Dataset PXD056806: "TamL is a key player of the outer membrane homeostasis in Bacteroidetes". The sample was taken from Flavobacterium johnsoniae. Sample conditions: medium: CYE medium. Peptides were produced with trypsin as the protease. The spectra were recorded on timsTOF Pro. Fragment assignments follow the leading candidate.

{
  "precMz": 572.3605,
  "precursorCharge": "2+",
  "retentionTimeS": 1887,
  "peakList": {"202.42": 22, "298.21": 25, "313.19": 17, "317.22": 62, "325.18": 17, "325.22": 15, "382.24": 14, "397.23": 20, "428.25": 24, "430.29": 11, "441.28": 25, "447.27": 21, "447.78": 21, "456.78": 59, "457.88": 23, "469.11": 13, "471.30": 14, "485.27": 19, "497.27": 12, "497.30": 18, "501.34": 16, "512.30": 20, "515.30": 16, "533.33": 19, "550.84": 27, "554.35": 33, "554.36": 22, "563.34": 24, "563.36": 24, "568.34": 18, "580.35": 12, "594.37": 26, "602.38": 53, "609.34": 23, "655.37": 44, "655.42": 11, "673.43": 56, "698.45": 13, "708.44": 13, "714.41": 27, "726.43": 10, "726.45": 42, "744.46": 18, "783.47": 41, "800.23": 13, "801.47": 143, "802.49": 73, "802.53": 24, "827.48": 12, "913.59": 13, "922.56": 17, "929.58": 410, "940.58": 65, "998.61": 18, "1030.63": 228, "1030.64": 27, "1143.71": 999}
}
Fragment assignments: 317.22 -> y3, 501.34 -> y5, 602.38 -> y6, 673.43 -> y7, 744.46 -> y8, 801.47 -> y9, 929.58 -> y10, 1030.63 -> y11, 471.30 -> b5, 714.41 -> b8, 940.58 -> b10, 655.42 -> y7-H2O, 726.45 -> y8-H2O, 783.47 -> y9-H2O, 456.78 -> y10-NH3(2+), 325.22 -> b3-H2O, 382.24 -> b4-H2O, 313.19 -> b7-H2O(2+), 922.56 -> b10-H2O, 563.36 -> prec-H2O(2+), 1143.71 -> prec
Match: LTKGAATALLGK [99%]
PTMs: none
Molecular formula: C51H94N14O15
Calculated monoisotopic mass: 1142.7023 Da
Share of listed intensity explained: 75%
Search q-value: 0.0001
Protein: Starch-binding associating with outer membrane (SAMN05444388_101373, A0A1M5GES7)
Position in protein: 214-225
Taxon: Flavobacterium johnsoniae